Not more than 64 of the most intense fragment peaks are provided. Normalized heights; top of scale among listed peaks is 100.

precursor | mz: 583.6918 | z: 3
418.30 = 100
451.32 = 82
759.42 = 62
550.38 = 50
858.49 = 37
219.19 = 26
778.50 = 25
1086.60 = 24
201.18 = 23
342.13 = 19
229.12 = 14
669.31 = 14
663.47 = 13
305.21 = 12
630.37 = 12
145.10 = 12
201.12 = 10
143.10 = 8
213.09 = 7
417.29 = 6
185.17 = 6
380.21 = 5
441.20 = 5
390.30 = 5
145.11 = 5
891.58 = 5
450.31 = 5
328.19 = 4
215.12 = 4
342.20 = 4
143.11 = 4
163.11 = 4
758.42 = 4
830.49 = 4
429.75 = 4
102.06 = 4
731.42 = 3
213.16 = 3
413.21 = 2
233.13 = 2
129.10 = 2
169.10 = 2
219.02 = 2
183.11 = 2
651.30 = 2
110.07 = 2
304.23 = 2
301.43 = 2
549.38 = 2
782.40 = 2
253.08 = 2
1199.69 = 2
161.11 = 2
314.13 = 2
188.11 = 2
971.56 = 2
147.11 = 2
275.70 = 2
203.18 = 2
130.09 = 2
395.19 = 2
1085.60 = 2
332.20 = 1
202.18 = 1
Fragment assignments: imm. E (102.06), internal VI-CO (185.17), internal EV-CO (201.12), internal PD (213.09), internal VI (213.16), internal EV (229.12), y2++ (275.70), cleaved tag (305.21), internal VID (328.19), internal PDE (342.13), internal EVI (342.20), a1 (390.30), b1 (418.30), internal PDEV (441.20), y1 (451.32), y2 (550.38), b3 (630.37), y3 (663.47), internal PDEVID (669.31), a4 (731.42), b4 (759.42), y4 (778.50), a5 (830.49), b5 (858.49), y5 (891.58), b6 (971.56), b7 (1086.60), b8 (1199.69)
Match: [iTRAQ8plex]-LPDEVIDLVK[iTRAQ8plex]
ID confidence: almost certain, 99%
Modifications: an iTRAQ 8-plex tag on the N-terminus and an iTRAQ 8-plex tag on K10; Molecular formula: C66[13C]14H137N17[15N]2O23; Precursor mass error: -0.5 ppm; Intensity explained: 77%; Backbone bonds with an ion: 8 of 9; Source protein: U6 snRNA-associated Sm-like protein LSm4 (LSM4, A0A3R7PP21); Observed mass: 1748.054 Da; Residues the ladder does not order: P2-D3

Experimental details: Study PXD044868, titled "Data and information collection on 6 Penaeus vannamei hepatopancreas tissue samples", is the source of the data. The sample under study is from Penaeus vannamei. Digestion: trypsin. Measured on Q Exactive HF.